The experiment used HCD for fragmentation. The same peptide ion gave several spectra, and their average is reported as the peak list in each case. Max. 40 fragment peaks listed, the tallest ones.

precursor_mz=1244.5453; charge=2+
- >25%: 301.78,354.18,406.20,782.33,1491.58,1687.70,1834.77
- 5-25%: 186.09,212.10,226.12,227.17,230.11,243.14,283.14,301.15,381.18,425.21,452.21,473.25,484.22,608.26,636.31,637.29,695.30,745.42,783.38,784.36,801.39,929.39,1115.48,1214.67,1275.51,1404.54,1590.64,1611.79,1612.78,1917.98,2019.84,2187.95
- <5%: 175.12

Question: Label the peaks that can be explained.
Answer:
mz,ion
175.12,y1
406.20,y4
608.26,y6
695.30,y7
782.33,y8
929.39,y9
1115.48,y10
1275.51,y11
1404.54,y12
1491.58,y13
1590.64,y14
1687.70,y15
1834.77,y16
2019.84,y18
2187.95,y20
230.11,b2
301.15,b3
801.39,b8
212.10,b2-H2O
283.14,b3-H2O
381.18,b4-NH3
452.21,b5-NH3
636.31,b7-H2O
637.29,b7-NH3
783.38,b8-H2O
784.36,b8-NH3
186.09,int(GQ)
226.12,int(PAG)
354.18,int(PAGQ)

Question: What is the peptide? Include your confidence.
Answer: QTAPAGQFPVSEC[+57.0215]WFSSSDSSGR
How sure: near certain, 99%